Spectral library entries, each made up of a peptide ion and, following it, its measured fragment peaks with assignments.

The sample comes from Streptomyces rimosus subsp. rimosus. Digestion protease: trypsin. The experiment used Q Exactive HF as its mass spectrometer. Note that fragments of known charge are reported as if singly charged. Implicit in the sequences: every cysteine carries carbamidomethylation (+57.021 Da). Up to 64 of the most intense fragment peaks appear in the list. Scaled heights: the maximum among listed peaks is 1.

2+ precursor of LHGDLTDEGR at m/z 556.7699
84.082: 0.08
86.097: 0.28 [imm. L/I]
102.056: 0.03 [imm. E]
110.072: 0.48 [imm. H]
112.088: 0.05 [imm. R-17]
115.087: 0.02
129.103: 0.08
136.077: 0.02
138.067: 0.03
147.113: 0.03
157.134: 0.11
158.093: 0.05 [y1-17]
166.062: 0.34
167.093: 0.02 [int(HG-28)]
173.093: 0.02
175.120: 0.23 [y1]
178.135: 0.07
185.129: 0.12
195.089: 0.08 [int(HG)]
201.086: 0.04
204.135: 0.03
206.130: 0.02
207.161: 0.02
215.115: 0.02 [y2-17]
223.156: 0.22 [a2]
232.141: 0.15 [y2]
234.124: 0.25
251.151: 0.62 [b2]
272.125: 0.04
304.163: 0.15
308.173: 0.04 [b3]
310.116: 0.06 [int(HGD)]
312.180: 0.06
314.171: 0.08
357.214: 0.02
361.184: 0.28 [y3]
376.163: 0.03
385.211: 0.04
388.164: 0.03
417.213: 0.15
423.199: 0.05 [b4]
444.219: 0.03
476.213: 0.04 [y4]
577.260: 0.08 [y5]
613.269: 0.09
614.274: 0.11
639.276: 0.03
690.344: 0.27 [y6]
726.359: 0.03
727.358: 0.08
797.398: 0.02
798.398: 0.09
805.371: 0.12 [y7]
845.364: 0.03 [y8-17]
862.393: 1.00 [y8]
909.424: 0.03
927.435: 0.09
981.438: 0.06 [y9-18]
998.469: 0.02
999.453: 0.77 [y9]
999.460: 0.03
1009.438: 0.05
1077.499: 0.35
1111.522: 0.27
ID confidence: 0.99

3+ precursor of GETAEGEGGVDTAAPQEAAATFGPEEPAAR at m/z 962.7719
216.099: 0.23
226.119: 0.16 [int(PQ)]
258.146: 0.04
288.119: 0.04 [b3]
315.167: 0.12 [int(AAAT)]
327.164: 0.04
341.146: 0.04 [b4-18]
355.162: 0.34 [int(PQE)]
414.247: 0.27 [y4]
416.216: 0.05
426.199: 0.22 [int(APQE)]
455.228: 0.04
456.224: 0.04
469.248: 0.05
473.238: 0.10
488.199: 0.05 [b5]
497.237: 0.14 [int(PQEAA)]
537.271: 0.05
543.291: 0.08 [y5]
544.308: 0.07
555.281: 0.14
568.275: 0.08 [int(PQEAAA)]
572.308: 0.13
576.290: 0.27
651.312: 0.08
656.252: 0.04 [b7-18]
669.321: 0.04
672.331: 0.04 [y6]
692.318: 0.05
702.350: 0.05
769.387: 0.62 [y7]
791.401: 0.08
826.407: 0.95 [y8]
869.370: 0.08 [b10-18]
887.376: 0.08 [b10]
890.458: 0.10
953.472: 0.04
973.476: 0.47 [y9]
1005.485: 0.05
1062.506: 0.41
1074.524: 0.40 [y10]
1127.552: 0.05 [y11-18]
1133.543: 0.47
1145.561: 0.32 [y11]
1156.482: 0.06 [b13-18]
1174.488: 0.07 [b13]
1198.588: 0.05 [y12-18]
1204.581: 0.55
1209.503: 0.04
1216.598: 0.18 [y12]
1227.517: 0.20 [b14-18]
1245.526: 0.35 [b14]
1267.618: 0.08
1287.636: 0.10 [y13]
1333.624: 0.04
1351.650: 1.00
1450.716: 0.13
1507.739: 0.31
1599.683: 0.04 [b17]
1608.787: 0.38
1623.777: 0.08 [y16-18]
1641.789: 0.14 [y16]
1906.918: 0.05
1923.971: 0.42
ID confidence: 0.99

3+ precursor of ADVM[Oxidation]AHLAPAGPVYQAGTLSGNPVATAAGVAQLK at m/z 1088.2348
261.156: 0.11
292.130: 0.10
374.170: 0.09
459.297: 0.13 [y4]
473.237: 0.51
487.251: 0.08
523.264: 0.11
537.308: 0.10
544.273: 0.24
615.387: 0.14 [y6]
622.333: 0.21
641.274: 0.07 [b6]
645.320: 0.26
686.421: 0.14 [y7]
697.439: 0.16
713.365: 0.08
754.358: 0.19 [b7]
757.464: 0.09 [y8]
758.402: 0.32
764.355: 0.08
789.823: 0.10
790.311: 0.07
825.394: 0.60 [b8]
851.390: 0.16
857.479: 0.09
858.501: 0.22 [y9]
929.547: 0.26 [y10]
993.490: 0.15 [b10]
1021.495: 0.20
1050.507: 0.29 [b11]
1067.621: 0.27
1070.501: 0.09
1080.587: 0.08
1092.533: 0.12
1124.634: 0.22
1125.656: 0.91 [y12]
1147.562: 0.10 [b12]
1153.649: 0.26
1205.609: 0.07
1218.633: 0.08 [a13]
1235.664: 0.15
1246.630: 0.48 [b13]
1252.690: 0.08
1296.736: 0.13 [y14]
1297.720: 0.13
1381.731: 0.09
1383.763: 0.39 [y15]
1409.697: 0.07 [b14]
1410.683: 0.07
1479.558: 0.13
1482.775: 0.08
1497.578: 0.25
1537.755: 0.18 [b15]
1539.730: 0.16
1556.809: 0.48
1596.640: 0.15
1608.788: 0.20 [b16]
1655.885: 0.19
1667.684: 0.58
1667.738: 0.12
1689.947: 1.00
1780.760: 0.21
1863.812: 0.18
1948.974: 0.08 [b20-18]
ID confidence: 0.99